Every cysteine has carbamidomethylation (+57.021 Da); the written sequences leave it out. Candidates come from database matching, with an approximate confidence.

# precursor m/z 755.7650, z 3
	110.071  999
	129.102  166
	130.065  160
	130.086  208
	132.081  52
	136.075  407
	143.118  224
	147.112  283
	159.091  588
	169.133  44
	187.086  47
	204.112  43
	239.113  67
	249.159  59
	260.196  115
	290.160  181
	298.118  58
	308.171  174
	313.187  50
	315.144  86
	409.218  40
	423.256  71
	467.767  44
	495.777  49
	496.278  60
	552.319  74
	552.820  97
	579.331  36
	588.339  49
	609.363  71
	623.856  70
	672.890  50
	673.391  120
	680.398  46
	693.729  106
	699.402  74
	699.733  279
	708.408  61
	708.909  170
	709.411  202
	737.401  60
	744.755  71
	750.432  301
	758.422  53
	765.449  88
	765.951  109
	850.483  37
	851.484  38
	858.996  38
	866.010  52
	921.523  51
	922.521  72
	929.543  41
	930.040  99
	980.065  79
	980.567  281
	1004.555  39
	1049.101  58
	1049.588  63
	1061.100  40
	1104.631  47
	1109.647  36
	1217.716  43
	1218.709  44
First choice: GIHTQTRPVIIQALWQYIK - secure
Error: -2.7 ppm
Cleavages seen: 11 of 18
Protein: SWI/SNF-related matrix-associated actin-dependent regulator of chromatin subfamily D member 1 (SMARCD1, Q96GM5)
Residues: 306-324
Protein's organism: Homo sapiens
Termini: one end was not made by the enzyme
Residues whose order the peaks leave open: I2-H3, Q5-V9, I11-Q12, W15-Q16
Annotation: 147.112 y1 | 260.196 y2 | 423.256 y3 | 737.401 y5 | 850.483 y6 | 921.523 y7 | 1104.631 y18^2 | 308.171 b3 | 409.218 b4 | 495.777 b9^2 | 552.319 b10^2 | 672.890 b12^2 | 708.408 b13^2 | 129.102 y1-H2O | 130.086 y1-NH3 | 290.160 b3-H2O | 699.402 b13-H2O^2 | 143.118 a2 | 239.113 internal HT | 313.187 internal IQA | 315.144 internal WQ | 110.071 immonium H | 136.075 immonium Y | 159.091 immonium W | 496.278 b9^2 isotope | 552.820 b10^2 isotope | 851.484 y6 isotope

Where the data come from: Source species: Homo sapiens. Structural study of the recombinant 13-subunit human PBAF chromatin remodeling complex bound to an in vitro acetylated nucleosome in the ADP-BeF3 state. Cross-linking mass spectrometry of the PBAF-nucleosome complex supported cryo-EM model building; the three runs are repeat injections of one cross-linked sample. Sample details: strain: Expi293F; material: purified recombinant PBAF complex bound to acetylated nucleosome; treatment: DSS cross-linking with ADP-BeF3. Protease: trypsin. The peptide ions were fragmented by HCD; the mass spectrometer was Q Exactive.